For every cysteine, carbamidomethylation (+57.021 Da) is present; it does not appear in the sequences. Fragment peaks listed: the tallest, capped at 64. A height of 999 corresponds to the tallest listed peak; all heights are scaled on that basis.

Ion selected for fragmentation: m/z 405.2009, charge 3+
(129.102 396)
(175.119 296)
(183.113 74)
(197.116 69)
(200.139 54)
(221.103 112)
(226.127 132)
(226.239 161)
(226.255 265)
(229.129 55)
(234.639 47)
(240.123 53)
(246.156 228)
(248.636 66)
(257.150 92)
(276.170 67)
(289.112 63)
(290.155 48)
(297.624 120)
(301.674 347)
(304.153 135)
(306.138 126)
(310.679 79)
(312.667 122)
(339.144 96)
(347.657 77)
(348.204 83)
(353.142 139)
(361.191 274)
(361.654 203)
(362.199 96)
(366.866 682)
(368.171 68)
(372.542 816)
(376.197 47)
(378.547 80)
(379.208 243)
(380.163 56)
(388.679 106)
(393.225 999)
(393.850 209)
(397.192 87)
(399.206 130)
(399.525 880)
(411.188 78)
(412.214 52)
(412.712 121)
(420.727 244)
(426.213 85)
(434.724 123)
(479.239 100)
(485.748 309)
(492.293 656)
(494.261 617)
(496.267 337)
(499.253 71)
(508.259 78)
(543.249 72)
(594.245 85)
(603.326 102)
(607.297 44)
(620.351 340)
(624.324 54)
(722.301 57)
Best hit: KFT(ph)HQVFAR
Match confidence: 99%
PTMs: phosphorylation on T3 | Calculated mass: 1212.5805 Da | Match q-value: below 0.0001 | Precursor neutral mass: 1212.581 Da
Annotated peaks: {"175.119": "y1+", "197.116": "y3++", "229.129": "y2-NH3+", "246.156": "y2+", "248.636": "b4-H3PO4++", "276.170": "b2+", "289.112": "b4-NH3++", "297.624": "b4++", "310.679": "y5++", "312.667": "b5-H3PO4++", "353.142": "b5-NH3++", "361.654": "b5++", "362.199": "b6-H3PO4++", "372.542": "prec-H3PO4+++", "376.197": "y3-NH3+", "379.208": "y6++", "393.225": "y3+", "399.525": "prec-NH3+++", "411.188": "b6++", "420.727": "y7-H3PO4++", "492.293": "y4+", "494.261": "y8-H3PO4++", "496.267": "b4-H3PO4+", "543.249": "y8++", "594.245": "b4+", "603.326": "y5-NH3+", "607.297": "prec++", "620.351": "y5+", "624.324": "b5-H3PO4+", "722.301": "b5+"}

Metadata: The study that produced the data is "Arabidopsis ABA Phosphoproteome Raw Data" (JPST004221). The sample was taken from Arabidopsis thaliana. Recorded for this sample: strain: Col-0; genotype: wild type; material: shoot; treatment: abscisic acid (ABA); dose: 50 µM; time: 90 min; extract: phosphopeptide enrichment (HAMMOC). enzyme=trypsin. Tandem mass spectra were obtained on Q Exactive by means of HCD fragmentation.